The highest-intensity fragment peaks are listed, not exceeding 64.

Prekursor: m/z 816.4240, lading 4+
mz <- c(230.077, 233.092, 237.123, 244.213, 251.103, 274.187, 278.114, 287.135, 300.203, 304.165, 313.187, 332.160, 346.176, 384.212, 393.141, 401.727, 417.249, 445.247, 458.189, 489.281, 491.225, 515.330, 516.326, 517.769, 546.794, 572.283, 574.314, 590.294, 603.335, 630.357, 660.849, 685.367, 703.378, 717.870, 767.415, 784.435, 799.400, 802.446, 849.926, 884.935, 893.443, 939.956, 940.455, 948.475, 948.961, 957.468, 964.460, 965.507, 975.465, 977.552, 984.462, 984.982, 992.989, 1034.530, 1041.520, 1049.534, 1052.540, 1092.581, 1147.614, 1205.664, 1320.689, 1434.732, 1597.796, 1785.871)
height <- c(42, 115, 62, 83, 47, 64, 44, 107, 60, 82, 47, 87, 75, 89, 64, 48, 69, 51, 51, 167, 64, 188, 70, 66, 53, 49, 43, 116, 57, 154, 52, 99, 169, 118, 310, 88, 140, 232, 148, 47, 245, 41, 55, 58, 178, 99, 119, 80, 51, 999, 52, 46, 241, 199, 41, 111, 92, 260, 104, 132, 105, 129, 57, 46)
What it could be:
#1 TGQGFVLVYSIIAQSTYNDLDPIHDQIVR [0.99]
Elemental formula: C147H228N38O46; Theoretical neutral mass: 3261.6670 Da; Error: -0.0 ppm; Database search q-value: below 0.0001; Precursor neutral mass: 3261.667 Da; Order taken from the database: T1-Q3, G4-F5, P22-I23, Q26-I27, V28-R29
Fragment assignments:
274.187	y2
515.330	y4
630.357	y5
767.415	y6
384.212	y6 2+
977.552	y8
489.281	y8 2+
1092.581	y9
546.794	y9 2+
1205.664	y10
603.335	y10 2+
1320.689	y11
660.849	y11 2+
1434.732	y12
717.870	y12 2+
1597.796	y13
799.400	y13 2+
849.926	y14 2+
1785.871	y15
893.443	y15 2+
957.468	y16 2+
992.989	y17 2+
1049.534	y18 2+
287.135	b3
491.225	b5
590.294	b6
703.378	b7
802.446	b8
965.507	b9
1052.540	b10
884.935	y15-NH3 2+
948.961	y16-NH3 2+
572.283	b6-H2O
685.367	b7-H2O
784.435	b8-H2O
948.475	b9-NH3
1034.530	b10-H2O
1147.614	b11-H2O
230.077	ND internal
233.092	YS-H2O internal
251.103	YS internal
278.114	YN internal
304.165	GFV internal
313.187	IAQ internal
393.141	YND internal
417.249	GFVL internal
458.189	NDLD internal

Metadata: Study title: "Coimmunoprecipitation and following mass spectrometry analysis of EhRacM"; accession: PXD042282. Species of origin: Entamoeba histolytica HM-1:IMSS. Recorded for this sample: strain: HM-1:IMSS; material: trophozoites; genotype: empty vector (pEhEx-HA mock); treatment: DSP crosslinking; medium: BIS medium; extract: anti-HA co-immunoprecipitation eluate. Digest: trypsin. What were the spectra measured on? Orbitrap Fusion Lumos.